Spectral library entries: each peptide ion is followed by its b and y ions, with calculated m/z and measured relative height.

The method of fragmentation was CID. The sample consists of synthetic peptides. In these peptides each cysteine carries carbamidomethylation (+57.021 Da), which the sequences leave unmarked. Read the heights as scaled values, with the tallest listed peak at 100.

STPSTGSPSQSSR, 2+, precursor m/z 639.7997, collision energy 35
189.087 1 b2
262.151 1 y2
286.140 1 b3
349.183 1 y3
373.172 1 b4
474.219 1 b5
477.242 1 y4
497.233 1 y10(2+)
531.241 1 b6
545.760 100 y11(2+)
564.274 1 y5
618.273 3 b7
661.326 7 y6
715.326 1 b8
748.358 4 y7
802.358 1 b9
805.380 7 y8
906.428 1 y9
930.416 1 b10
993.460 1 y10
1017.448 1 b11
1090.512 4 y11
1104.480 1 b12

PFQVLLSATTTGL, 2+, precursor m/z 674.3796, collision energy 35
245.128 1 b2
290.171 2 y3
373.187 4 b3
391.219 3 y4
472.255 5 b4
492.266 12 y5
563.304 14 y6
585.340 14 b5
650.336 95 y7
698.424 100 b6
763.420 13 y8
785.456 15 b7
856.493 11 b8
876.504 6 y9
957.540 6 b9
975.572 3 y10
1058.588 1 b10
1103.631 2 y11
1159.636 2 b11
1216.657 1 b12
1250.699 1 y12

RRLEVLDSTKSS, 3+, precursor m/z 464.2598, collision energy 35
157.108 1 b2(2+)
193.082 6 y2
213.650 1 b3(2+)
255.132 1 y5(2+)
278.172 3 b4(2+)
313.210 1 b2
321.177 2 y3
327.706 1 b5(2+)
369.187 1 y7(2+)
384.248 2 b6(2+)
418.722 1 y8(2+)
422.225 1 y4
426.294 1 b3
441.761 36 b7(2+)
485.277 5 b8(2+)
509.257 4 y5
535.801 26 b9(2+)
555.336 1 b4
599.849 100 b10(2+)
624.284 1 y6
654.405 1 b5
737.368 1 y7
767.489 1 b6
836.436 1 y8
882.516 1 b7
965.479 1 y9
969.548 1 b8
1078.563 1 y10

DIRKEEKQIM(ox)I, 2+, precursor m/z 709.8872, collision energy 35
229.118 1 b2
279.137 5 y2
385.219 2 b3
386.203 1 b6(2+)
389.212 1 y6(2+)
392.221 4 y3
450.251 2 b7(2+)
513.314 10 b4
514.280 3 b8(2+)
520.280 2 y4
570.822 29 b9(2+)
595.832 12 y9(2+)
642.357 7 b5
644.340 22 b10(2+)
648.375 5 y5
652.374 100 y10(2+)
771.400 8 b6
777.417 6 y6
899.495 14 b7
906.460 2 y7
1027.553 10 b8
1034.555 3 y8
1140.637 13 b9
1190.656 1 y9
1287.673 1 b10

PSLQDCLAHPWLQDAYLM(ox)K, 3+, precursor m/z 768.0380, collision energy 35
294.148 8 y2
298.176 3 b3
321.170 1 y5(2+)
407.232 8 y3
426.235 12 b4
442.713 2 y7(2+)
499.255 7 y8(2+)
511.740 15 b9(2+)
541.262 30 b5
560.266 7 b10(2+)
570.296 9 y4
592.294 4 y9(2+)
640.821 65 y10(2+)
641.333 84 y5
653.306 17 b11(2+)
701.292 17 b6
709.350 18 y11(2+)
709.848 18 b12(2+)
756.360 17 y6
801.411 5 y13(2+)
814.376 9 b7
831.391 52 b14(2+)
866.909 12 b15(2+)
881.426 47 y14(2+)
884.418 17 y7
885.413 26 b8
938.940 39 y15(2+)
948.441 26 b16(2+)
997.502 30 y8
1002.969 24 y16(2+)
1022.472 100 b9
1059.511 26 y17(2+)
1078.501 9 b18(2+)
1103.027 17 y18(2+)
1119.525 4 b10
1183.582 10 y9
1280.634 32 y10
1305.604 2 b11
1417.693 1 y11
1418.688 3 b12
1488.730 1 y12
1546.747 1 b13
1895.875 1 b16

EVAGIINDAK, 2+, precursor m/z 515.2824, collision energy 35
147.113 1 y1
218.150 2 y2
229.118 5 b2
280.656 1 y5(2+)
300.155 1 b3
333.177 3 y3
337.198 2 y6(2+)
357.177 1 b4
365.708 1 y7(2+)
401.227 23 y8(2+)
447.220 27 y4
450.761 1 y9(2+)
470.261 8 b5
560.304 100 y5
583.345 2 b6
673.388 9 y6
697.388 1 b7
730.409 15 y7
801.446 21 y8
812.415 2 b8
883.452 1 b9
900.515 1 y9

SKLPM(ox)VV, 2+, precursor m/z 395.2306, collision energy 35
118.086 8 y1
216.134 55 b2
217.155 33 y2
287.157 8 b5(2+)
329.218 24 b3
336.691 55 b6(2+)
364.190 10 y3
426.271 3 b4
461.243 47 y4
573.307 44 b5
574.327 100 y5
672.375 67 b6
702.422 1 y6

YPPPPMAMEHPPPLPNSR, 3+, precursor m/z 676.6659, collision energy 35
237.127 1 y4(2+)
261.123 16 b2
262.151 2 y2
342.195 1 y6(2+)
358.176 2 b3
376.194 1 y3
390.722 4 y7(2+)
439.248 17 y8(2+)
455.229 1 b4
473.247 2 y4
507.778 1 y9(2+)
552.282 1 b5
572.299 1 y10(2+)
576.254 4 b10(2+)
586.331 1 y5
624.781 2 b11(2+)
637.819 1 y11(2+)
683.322 3 b6
683.383 3 y6
721.833 1 b13(2+)
738.858 1 y13(2+)
754.359 1 b7
780.436 5 y7
826.902 1 b15(2+)
877.489 9 y8
885.400 100 b8
1014.442 1 b9
1014.548 1 y9
1143.591 1 y10
1151.501 5 b10
1248.554 1 b11
1274.631 1 y11
1345.607 1 b12
1345.668 1 y12
1573.761 1 y14

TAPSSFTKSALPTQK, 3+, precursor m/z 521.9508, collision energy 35
147.113 1 y1
173.092 6 b2
237.140 1 y4(2+)
270.145 1 b3
275.171 1 y2
329.200 1 y6(2+)
357.177 1 b4
376.219 1 y3
410.714 1 b8(2+)
436.764 1 y8(2+)
444.209 1 b5
454.230 1 b9(2+)
473.272 3 y4
487.287 1 y9(2+)
546.290 1 b11(2+)
560.822 1 y10(2+)
586.356 1 y5
591.277 1 b6
604.338 1 y11(2+)
645.340 1 b13(2+)
647.854 2 y12(2+)
657.393 1 y6
692.325 1 b7
696.380 100 y13(2+)
731.899 1 y14(2+)
744.425 1 y7
820.420 1 b8
872.520 1 y8
973.568 1 y9
978.489 1 b10
1091.573 1 b11

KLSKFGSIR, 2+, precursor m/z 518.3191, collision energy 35
175.119 10 y1
229.160 1 b4(2+)
242.186 10 b2
288.203 2 y2
290.166 1 y5(2+)
329.218 5 b3
331.205 1 b6(2+)
354.214 6 y6(2+)
375.235 3 y3
397.730 13 y7(2+)
431.263 3 b8(2+)
432.257 26 y4
454.272 51 y8(2+)
457.313 15 b4
579.325 61 y5
604.382 7 b5
661.403 2 b6
707.420 19 y6
748.435 2 b7
794.452 100 y7
861.519 13 b8
907.536 49 y8

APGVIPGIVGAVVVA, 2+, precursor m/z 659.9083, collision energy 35
189.123 5 y2
226.119 1 b3
288.192 9 y3
325.187 8 b4
387.260 6 y4
438.271 45 b5
458.297 1 y5
515.319 9 y6
535.324 2 b6
592.345 2 b7
705.429 19 b8
727.471 2 y8
784.493 1 y9
804.498 17 b9
861.519 3 b10
881.545 56 y10
932.556 23 b11
994.630 12 y11
1031.625 59 b12
1093.698 1 y12
1130.693 100 b13
1229.762 1 b14
1247.772 1 y14

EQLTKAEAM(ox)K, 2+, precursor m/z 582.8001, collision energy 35
258.108 20 b2
283.136 1 y5(2+)
294.148 8 y2
336.190 1 b6(2+)
347.184 3 y6(2+)
365.185 36 y3
371.193 8 b3
397.707 6 y7(2+)
436.230 10 b8(2+)
454.250 61 y8(2+)
472.240 4 b4
494.228 17 y4
509.747 24 b9(2+)
518.279 48 y9(2+)
565.265 100 y5
600.335 2 b5
671.372 8 b6
693.360 36 y6
794.408 61 y7
800.415 25 b7
871.452 5 b8
907.492 57 y8
1018.487 15 b9
1035.550 1 y9